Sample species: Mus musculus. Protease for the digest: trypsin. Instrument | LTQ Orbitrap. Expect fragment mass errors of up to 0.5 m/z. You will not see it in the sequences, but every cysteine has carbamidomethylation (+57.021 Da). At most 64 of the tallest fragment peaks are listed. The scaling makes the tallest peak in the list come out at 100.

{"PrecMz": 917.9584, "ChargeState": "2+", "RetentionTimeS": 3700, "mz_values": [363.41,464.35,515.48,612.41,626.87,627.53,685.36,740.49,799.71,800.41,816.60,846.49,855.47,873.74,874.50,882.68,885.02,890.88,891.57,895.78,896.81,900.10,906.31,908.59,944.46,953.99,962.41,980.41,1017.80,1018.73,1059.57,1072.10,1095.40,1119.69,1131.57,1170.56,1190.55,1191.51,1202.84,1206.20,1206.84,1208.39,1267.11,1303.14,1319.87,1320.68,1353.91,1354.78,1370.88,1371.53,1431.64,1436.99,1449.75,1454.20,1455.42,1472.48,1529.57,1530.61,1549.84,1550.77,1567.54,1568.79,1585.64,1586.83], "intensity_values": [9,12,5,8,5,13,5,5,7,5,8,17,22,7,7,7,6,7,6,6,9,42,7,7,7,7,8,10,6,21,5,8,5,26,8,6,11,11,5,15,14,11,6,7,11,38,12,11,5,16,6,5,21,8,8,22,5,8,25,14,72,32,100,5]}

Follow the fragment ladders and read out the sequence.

The 2+ precursor at m/z 917.9584 corresponds to a neutral mass of 1833.902 Da.

Beginning at water plus a proton (19.018), read the y ions from the C-terminus:
y? 363.41: +344.39 = an unresolved gap
y? 464.35: +100.94 = T
y? 627.53: +163.18 = Y
y? 740.49: +112.96 = L/I
y? 855.47: +114.98 = D
y? 1018.73: +163.26 = Y
y? 1119.69: +100.96 = T
y? 1206.84: +87.15 = S
y? 1320.68: +113.84 = N
y? 1449.75: +129.07 = E
Delta mass, final y ion to intact peptide (MH+): 385.16 = an unresolved gap

Starting from a proton (1.007), the b series reads from the N-terminus:
b? 515.48: +514.47 = an unresolved gap
b? 980.41: +464.93 = an unresolved gap
b? 1095.40: +114.99 = D
b? 1208.39: +112.99 = L/I
b? 1371.53: +163.14 = Y
b? 1472.48: +100.95 = T
b? 1585.64: +113.16 = L/I
Beyond the last b ion, up to the whole peptide (MH+, less water): 231.26 = a gap, perhaps A + C(+57.02)

What the steps support is (385.16 Da)ENSTYDLYTL(231.26 Da); they leave the rest open. Leu and Ile weigh the same, so both are written L.

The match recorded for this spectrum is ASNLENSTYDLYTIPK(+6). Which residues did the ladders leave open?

ASNL accounts for the 385.16 gap (calc. 385.196).
PK(+6) accounts for the 231.26 gap (calc. 231.168).
Its calculated mass is 1833.909 Da, and the precursor gives 1833.902.

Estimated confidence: 0.99
Annotation: 363.41 y3 +IPK(+6), 464.35 y4 +T, 627.53 y5 +Y, 740.49 y6 +L, 855.47 y7 +D, 1018.73 y8 +Y, 1119.69 y9 +T, 1206.84 y10 +S, 1320.68 y11 +N, 1449.75 y12 +E, 882.68 y15^2 +SNL, 515.48 b5, 980.41 b9, 1095.40 b10 +D, 1208.39 b11 +L, 1371.53 b12 +Y, 1472.48 b13 +T, 1585.64 b14 +I, 1431.64 y12-H2O, 612.41 b6-NH3, 800.41 b8-NH3, 962.41 b9-H2O, 1190.55 b11-H2O, 1191.51 b11-NH3, 1567.54 b14-H2O, 1568.79 b14-NH3, 1586.83 b14 isotope